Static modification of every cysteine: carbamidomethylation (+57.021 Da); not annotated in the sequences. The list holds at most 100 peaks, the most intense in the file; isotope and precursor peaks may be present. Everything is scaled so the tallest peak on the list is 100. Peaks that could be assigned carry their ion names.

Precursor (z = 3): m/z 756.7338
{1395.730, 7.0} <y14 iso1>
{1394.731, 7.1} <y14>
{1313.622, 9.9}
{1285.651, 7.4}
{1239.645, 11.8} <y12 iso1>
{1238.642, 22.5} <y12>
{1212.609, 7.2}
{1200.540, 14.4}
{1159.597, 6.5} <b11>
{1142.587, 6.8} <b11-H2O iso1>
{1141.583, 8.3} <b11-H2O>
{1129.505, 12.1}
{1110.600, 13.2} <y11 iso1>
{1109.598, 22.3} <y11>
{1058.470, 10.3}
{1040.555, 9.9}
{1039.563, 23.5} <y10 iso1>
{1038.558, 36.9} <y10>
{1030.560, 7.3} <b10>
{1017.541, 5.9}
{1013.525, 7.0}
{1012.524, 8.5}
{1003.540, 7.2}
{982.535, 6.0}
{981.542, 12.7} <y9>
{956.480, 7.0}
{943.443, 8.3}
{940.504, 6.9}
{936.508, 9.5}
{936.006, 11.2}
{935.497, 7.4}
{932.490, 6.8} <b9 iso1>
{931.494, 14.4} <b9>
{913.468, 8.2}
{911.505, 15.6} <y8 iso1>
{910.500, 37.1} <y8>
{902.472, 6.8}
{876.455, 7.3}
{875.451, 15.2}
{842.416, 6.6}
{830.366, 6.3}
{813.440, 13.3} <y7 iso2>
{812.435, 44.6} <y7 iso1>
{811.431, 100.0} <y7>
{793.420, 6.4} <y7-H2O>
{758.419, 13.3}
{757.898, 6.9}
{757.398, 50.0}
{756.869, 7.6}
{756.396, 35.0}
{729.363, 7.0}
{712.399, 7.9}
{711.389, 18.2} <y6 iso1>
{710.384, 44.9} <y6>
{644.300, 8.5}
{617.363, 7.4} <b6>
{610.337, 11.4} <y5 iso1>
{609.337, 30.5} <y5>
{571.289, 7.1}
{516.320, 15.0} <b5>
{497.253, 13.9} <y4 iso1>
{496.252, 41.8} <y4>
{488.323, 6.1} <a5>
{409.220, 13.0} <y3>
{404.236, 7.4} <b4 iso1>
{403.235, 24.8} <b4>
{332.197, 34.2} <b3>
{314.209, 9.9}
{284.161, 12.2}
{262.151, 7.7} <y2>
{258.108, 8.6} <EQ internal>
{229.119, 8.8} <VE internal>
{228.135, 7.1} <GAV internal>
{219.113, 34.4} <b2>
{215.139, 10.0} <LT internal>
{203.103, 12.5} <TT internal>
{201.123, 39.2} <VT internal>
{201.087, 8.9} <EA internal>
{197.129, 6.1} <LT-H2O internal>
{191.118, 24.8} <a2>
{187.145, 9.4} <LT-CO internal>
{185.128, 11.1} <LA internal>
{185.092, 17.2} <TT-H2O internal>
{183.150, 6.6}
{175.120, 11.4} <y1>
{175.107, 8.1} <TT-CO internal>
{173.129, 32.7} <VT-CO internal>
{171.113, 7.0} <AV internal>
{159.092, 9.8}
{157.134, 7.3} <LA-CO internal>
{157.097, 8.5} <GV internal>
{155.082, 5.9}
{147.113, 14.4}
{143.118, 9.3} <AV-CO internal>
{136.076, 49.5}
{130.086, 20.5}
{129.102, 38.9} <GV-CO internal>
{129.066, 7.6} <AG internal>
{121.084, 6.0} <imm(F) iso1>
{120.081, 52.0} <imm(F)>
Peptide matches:
1. AFLALTEQGVEAGAVTTLSFSR, probability 0.99
Modifications: none
Monoisotopic mass: 2267.1798 Da
Error: -0.1 ppm
Intensity explained: 69%
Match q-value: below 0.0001
Stretches of unproven order: A1-F2, E7-Q8

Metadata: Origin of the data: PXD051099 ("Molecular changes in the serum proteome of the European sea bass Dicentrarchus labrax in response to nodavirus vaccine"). The sample under study is from Dicentrarchus labrax. Digestion was done with trypsin. MS instrument: Orbitrap Exploris 480.